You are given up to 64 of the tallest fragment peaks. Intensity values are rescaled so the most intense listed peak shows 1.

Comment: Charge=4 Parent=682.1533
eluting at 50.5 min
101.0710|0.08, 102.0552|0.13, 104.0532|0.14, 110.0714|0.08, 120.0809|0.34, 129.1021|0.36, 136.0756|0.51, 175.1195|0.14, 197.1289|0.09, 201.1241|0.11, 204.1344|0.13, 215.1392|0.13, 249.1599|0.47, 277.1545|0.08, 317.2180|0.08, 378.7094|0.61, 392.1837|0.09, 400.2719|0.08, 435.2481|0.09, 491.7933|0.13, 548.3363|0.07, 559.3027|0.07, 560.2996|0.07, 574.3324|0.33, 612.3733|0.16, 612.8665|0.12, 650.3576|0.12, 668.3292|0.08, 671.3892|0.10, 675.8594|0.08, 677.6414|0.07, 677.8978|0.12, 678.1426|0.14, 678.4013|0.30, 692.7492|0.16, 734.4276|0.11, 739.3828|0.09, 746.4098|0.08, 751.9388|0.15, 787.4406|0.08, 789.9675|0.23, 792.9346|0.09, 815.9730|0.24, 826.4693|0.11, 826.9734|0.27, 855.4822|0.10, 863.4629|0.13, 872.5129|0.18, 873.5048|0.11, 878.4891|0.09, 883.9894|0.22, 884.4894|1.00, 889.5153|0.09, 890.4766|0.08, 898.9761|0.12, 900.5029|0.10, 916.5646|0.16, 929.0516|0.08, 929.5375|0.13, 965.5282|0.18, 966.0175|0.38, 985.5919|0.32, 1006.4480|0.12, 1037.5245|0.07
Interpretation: RRGITGDILLQLLELRLDNVVYR
Probability: 90%
Other contenders: nothing close
Calculated mass: 2724.5763 Da
Precursor mass error: +2.9 ppm
Explained intensity: 38%
Protein: Small ribosomal subunit protein uS4 (rpsD, B2UNG3)
Location: 79-101
Species: Akkermansia muciniphila
Order not fixed by the main ion series: R1-D7, L12-E14, L15-D18, N19-Y22
What each peak is: 378.7094 [b7^2], 136.0756 [Imm-Y], 574.3324 [y9^2], 985.5919 [y16^2], 815.9730 [y13^2], 789.9675 [b14^2], 872.5129 [y14^2], 692.7492 [b18^3], 612.3733 [b11^2], 751.9388 [y12^2], 678.1426 [prec-17^4 13C], 175.1195 [y1], 102.0552 [Imm-E], 491.7933 [b9^2], 677.8978 [prec-17^4], 650.3576 [y5], 739.3828 [b7-17], 435.2481 [b8^2], 929.0516 [y15^2], 101.0710 [Imm-Q], 548.3363 [b10^2], 677.6414 [prec-18^4]

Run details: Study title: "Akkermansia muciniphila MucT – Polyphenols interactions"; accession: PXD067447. Biological source: Akkermansia muciniphila ATCC BAA-835. Sample conditions: strain: MucT (ATCC BAA-835); material: cells; medium: basal medium; treatment: vehicle control; time: 12 h. The sample was digested using trypsin. MS/MS on Orbitrap Exploris 480, fragmentation by HCD.